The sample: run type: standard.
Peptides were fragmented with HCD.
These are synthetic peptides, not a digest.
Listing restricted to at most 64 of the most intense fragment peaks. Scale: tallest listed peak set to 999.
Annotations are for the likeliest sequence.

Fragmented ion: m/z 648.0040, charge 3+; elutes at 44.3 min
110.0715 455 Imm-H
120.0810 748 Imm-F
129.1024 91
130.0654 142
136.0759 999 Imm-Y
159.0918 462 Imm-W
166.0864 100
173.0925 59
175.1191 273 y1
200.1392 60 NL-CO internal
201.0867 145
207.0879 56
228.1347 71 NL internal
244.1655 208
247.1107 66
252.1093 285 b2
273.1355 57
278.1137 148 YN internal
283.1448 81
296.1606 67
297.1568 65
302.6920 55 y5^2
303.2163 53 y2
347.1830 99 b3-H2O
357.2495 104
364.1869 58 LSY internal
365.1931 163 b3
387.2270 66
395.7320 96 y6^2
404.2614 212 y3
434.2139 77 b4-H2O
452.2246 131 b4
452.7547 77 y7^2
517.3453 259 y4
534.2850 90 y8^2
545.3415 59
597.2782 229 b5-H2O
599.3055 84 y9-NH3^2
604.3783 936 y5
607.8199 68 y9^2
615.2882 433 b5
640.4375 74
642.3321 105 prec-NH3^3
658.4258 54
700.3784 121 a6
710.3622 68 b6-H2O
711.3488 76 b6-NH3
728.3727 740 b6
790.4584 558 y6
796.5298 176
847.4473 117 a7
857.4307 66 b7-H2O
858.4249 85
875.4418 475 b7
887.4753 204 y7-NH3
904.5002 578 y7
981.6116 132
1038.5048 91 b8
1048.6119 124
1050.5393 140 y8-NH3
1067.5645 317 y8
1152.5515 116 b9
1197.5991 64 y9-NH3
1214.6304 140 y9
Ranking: {"HNLSYLFYNWSITKR": 0.99}
Elemental formula: C92H132N24O23
Monoisotopic mass: 1940.9897 Da
Mass error: +0.2 ppm
Explained intensity: 84%